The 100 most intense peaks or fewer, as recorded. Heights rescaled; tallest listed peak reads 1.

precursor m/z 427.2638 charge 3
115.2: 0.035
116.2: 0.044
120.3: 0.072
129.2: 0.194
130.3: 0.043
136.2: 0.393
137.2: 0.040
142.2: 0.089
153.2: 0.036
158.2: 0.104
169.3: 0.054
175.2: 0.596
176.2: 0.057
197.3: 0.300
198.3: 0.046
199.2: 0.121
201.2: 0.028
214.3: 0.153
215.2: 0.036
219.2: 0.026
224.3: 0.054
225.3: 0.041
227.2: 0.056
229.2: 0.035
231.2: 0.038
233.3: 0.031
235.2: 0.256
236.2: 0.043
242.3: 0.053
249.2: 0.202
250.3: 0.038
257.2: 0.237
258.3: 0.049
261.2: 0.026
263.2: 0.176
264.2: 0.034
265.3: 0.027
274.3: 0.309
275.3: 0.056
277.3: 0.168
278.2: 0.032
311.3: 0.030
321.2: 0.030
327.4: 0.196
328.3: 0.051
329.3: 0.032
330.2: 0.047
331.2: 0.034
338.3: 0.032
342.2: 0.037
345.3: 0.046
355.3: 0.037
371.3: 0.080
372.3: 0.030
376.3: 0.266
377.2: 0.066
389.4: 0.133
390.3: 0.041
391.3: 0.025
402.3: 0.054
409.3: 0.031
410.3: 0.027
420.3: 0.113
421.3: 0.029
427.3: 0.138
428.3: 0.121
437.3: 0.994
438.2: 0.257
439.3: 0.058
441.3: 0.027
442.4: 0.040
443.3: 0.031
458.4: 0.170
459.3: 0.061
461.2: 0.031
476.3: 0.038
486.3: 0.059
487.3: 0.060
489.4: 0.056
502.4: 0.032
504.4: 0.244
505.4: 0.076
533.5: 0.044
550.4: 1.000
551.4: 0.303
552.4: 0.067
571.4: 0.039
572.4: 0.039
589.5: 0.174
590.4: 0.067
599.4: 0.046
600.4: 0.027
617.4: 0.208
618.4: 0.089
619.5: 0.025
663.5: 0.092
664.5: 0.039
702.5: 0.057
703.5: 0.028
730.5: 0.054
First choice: KIFDLLLYVR (near certain)
Monoisotopic mass: 1278.7700 Da | Bonds covered: 8 of 9 | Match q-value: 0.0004 | Protein's organism: Apis mellifera | Neutral mass: 1278.770 Da | Stretches of unproven order: K1-I2
Assigned peaks:
136.2	imm. Y
158.2	y1-NH3
175.2	y1
214.3	a2
242.3	b2
257.2	y2-NH3
274.3	y2
389.4	b3
390.3	b3 13C
420.3	y3-NH3
421.3	y3-NH3 13C
437.3	y3
438.2	y3 13C
504.4	b4
505.4	b4 13C
550.4	y4
551.4	y4 13C
617.4	b5
618.4	b5 13C
663.5	y5
664.5	y5 13C
730.5	b6

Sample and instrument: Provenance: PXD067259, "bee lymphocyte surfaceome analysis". Organism of origin: Apis mellifera. Conditions of this sample: material: hemocytes; extract: cell-surface tryptic shaving peptides. The peptides come from proteins digested with trypsin. Run on Orbitrap Exploris 240, fragmented with HCD. MS2 resolution: low (0.5 m/z tolerance).